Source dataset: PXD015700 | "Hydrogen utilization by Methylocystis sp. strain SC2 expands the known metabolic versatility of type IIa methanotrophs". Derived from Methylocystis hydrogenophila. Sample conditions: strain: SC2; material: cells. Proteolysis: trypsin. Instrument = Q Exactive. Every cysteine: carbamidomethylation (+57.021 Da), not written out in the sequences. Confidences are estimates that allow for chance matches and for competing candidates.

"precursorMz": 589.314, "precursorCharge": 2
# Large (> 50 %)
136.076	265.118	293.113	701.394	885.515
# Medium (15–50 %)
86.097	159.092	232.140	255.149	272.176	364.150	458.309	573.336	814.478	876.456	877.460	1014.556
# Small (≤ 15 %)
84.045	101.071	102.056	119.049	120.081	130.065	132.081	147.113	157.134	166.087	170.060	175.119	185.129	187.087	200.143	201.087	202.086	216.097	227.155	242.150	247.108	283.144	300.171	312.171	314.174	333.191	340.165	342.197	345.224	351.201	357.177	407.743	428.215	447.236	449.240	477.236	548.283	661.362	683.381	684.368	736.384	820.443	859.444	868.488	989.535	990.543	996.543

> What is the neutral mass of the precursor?
Using (m/z − 1.00728) × 2, the mass is 1176.613 Da.

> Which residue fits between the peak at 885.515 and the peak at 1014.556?
Subtraction gives 129.041, which matches the residue mass of glutamate (E) (129.043).

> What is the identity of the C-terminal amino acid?
Arginine, R.

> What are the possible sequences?
YEALQDLLGR
P(correct): 99%

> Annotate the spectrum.
y1 +R = 175.119; y2 +G = 232.140; y3 +L = 345.224; y4 +L = 458.309; y5 +D = 573.336; y6 +Q = 701.394; y6++ = 351.201; y7 +L = 814.478; y7++ = 407.743; y8 +A = 885.515; y9 +E = 1014.556; b2 +YE = 293.113; b3 +A = 364.150; b4 +L = 477.236; y6-H2O = 683.381; y6-NH3 = 684.368; y6-H2O++ = 342.197; y8-NH3 = 868.488; y9-H2O = 996.543; a2 = 265.118; a4 = 449.240; int AL-CO = 157.134; int AL = 185.129; int EA = 201.087; int LQ = 242.150; int EAL = 314.174; int LQD = 357.177; int ALQD = 428.215; imm. E-H2O = 84.045; imm. L/I = 86.097; imm. Q = 101.071; imm. E = 102.056; imm. Y = 136.076
Further peaks fit a co-eluting peptide: WLGGTLTNWK, charge 2, m/z 588.31; its peaks: y1 = 147.113; b2 = 300.171; y2 = 333.191; y3 = 447.236; y4 = 548.283; y5 = 661.362; y8 = 876.456